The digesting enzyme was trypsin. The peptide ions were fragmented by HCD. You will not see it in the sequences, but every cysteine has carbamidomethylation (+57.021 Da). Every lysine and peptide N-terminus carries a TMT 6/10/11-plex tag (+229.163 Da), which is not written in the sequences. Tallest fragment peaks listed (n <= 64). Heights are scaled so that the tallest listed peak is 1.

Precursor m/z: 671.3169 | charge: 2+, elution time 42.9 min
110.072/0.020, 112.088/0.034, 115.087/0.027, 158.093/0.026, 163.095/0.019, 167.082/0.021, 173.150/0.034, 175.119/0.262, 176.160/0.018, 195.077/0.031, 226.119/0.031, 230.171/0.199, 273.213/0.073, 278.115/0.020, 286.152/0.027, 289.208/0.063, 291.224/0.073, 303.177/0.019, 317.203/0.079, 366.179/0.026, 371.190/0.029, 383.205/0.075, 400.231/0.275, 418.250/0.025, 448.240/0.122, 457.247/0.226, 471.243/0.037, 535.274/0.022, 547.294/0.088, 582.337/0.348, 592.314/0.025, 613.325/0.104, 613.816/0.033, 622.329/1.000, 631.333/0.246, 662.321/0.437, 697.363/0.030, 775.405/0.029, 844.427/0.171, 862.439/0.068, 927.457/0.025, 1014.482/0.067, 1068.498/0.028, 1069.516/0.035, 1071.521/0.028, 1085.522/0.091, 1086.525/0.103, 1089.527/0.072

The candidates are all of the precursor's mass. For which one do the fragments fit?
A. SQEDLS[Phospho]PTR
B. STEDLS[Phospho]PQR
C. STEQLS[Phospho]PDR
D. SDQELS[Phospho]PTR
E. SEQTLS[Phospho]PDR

B. Matched b and y ions by option: 2 for A, 8 for B, 4 for C, 2 for D and 2 for E.

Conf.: 99%
Fragment assignments:
R-NH3 immonium 112.088
y1-NH3 158.093
y1 175.119
int(PQ) 226.119
whole tag 230.171
y2-NH3 286.152
a1 289.208
y2 303.177
b1 317.203
y3-NH3 383.205
y3 400.231
b2 418.250
b3 547.294
y5-H3PO4 582.337
precursor-H3PO4++ 622.329
b4 662.321
y6-H3PO4 697.363
b5 775.405
b6-H3PO4 844.427
y8-H3PO4 927.457